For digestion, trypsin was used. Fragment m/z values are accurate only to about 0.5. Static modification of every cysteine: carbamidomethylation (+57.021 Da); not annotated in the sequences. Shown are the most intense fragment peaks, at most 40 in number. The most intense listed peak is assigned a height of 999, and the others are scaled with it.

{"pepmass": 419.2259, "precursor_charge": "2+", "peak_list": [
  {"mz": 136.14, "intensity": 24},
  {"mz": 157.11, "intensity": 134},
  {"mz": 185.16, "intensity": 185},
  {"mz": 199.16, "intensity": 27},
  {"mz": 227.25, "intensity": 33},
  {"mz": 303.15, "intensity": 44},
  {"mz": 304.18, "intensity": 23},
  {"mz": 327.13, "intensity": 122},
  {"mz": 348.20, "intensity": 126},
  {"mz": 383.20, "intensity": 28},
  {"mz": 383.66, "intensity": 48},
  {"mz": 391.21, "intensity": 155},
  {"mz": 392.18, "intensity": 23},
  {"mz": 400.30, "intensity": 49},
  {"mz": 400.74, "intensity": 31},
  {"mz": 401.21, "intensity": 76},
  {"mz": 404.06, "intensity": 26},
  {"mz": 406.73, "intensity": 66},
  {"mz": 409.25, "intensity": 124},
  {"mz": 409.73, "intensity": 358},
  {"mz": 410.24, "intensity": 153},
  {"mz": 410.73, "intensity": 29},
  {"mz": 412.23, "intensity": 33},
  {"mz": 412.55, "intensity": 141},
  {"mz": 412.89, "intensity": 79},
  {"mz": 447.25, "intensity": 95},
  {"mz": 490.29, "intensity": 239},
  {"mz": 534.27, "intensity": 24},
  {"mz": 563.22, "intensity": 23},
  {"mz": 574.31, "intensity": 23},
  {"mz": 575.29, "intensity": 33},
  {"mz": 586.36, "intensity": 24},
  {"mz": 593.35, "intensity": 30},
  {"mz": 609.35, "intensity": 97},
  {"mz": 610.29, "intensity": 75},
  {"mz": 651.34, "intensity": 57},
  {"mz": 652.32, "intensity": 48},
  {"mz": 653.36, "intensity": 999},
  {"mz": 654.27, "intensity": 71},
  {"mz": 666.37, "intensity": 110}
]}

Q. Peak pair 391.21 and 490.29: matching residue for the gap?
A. The match is valine (V): gap 99.08, residue mass 99.07.

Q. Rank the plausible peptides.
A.
#1 ALYVSER | 0.95

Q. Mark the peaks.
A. y2 304.18; y3 391.21; y4 490.29; y5 653.36; y5²⁺ 327.13; b2 185.16; b3 348.20; b4 447.25; b5 534.27; a2 or y1-H2O 157.11; precursor-H2O²⁺ 409.73; immonium Y 136.14; y3 13C 392.18; y5 13C 654.27

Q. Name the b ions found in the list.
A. b2, b3, b4 and b5.

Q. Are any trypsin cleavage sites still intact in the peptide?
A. It has none.